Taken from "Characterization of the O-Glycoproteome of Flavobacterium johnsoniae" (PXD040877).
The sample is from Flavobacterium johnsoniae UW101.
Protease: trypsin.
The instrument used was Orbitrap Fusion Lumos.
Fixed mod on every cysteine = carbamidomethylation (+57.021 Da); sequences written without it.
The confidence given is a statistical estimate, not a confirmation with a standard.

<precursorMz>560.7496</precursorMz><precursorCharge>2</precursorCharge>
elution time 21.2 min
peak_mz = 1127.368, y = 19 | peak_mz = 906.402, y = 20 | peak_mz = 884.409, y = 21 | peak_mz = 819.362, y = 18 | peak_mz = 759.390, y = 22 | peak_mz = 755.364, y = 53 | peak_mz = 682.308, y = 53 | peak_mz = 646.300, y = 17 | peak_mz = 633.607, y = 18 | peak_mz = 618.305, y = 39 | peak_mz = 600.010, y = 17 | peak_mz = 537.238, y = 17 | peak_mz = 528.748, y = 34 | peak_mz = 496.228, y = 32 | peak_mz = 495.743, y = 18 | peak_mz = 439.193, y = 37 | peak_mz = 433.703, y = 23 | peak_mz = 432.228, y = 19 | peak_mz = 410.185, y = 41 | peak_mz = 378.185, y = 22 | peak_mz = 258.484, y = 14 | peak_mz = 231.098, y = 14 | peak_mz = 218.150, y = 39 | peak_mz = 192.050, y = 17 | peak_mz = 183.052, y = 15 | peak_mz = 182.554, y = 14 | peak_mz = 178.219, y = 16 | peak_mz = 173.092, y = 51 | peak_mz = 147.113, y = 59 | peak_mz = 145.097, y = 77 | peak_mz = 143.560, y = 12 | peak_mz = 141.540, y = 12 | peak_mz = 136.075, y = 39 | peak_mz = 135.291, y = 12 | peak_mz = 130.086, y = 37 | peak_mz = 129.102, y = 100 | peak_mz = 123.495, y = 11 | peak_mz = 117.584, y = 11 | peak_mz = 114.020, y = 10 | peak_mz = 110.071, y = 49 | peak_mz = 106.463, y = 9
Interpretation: TAEHWM[+15.9949]MAK - toss-up, 50%; alternatively TAEHWMM[+15.9949]AK - toss-up, 45%
The peaks do not settle the modification site.
Protein: NADAR domain-containing protein (Fjoh_0750, A5FLX8) | Taxon: Flavobacterium johnsoniae
Annotation (top candidate):
| m/z | ion |
|---|---|
| 129.10 | y1-H2O+ |
| 145.10 | a2+ |
| 147.11 | y1+ |
| 682.31 | y5+ |
| 755.36 | y6-CH4SO+ |
| 173.09 | b2+ |
| 110.07 | immonium H |
| 410.19 | y6++ |
| 218.15 | y2+ |
| 618.31 | y5-CH4SO+ |
| 130.09 | y1-NH3+ |
| 439.19 | b4+ |
| 528.75 | precursor-CH4SO++ |
| 496.23 | y4+ |
| 378.19 | y6-CH4SO++ |
| 884.41 | y7-CH4SO+ |
| 432.23 | y4-CH4SO+ |
| 819.36 | y6+ |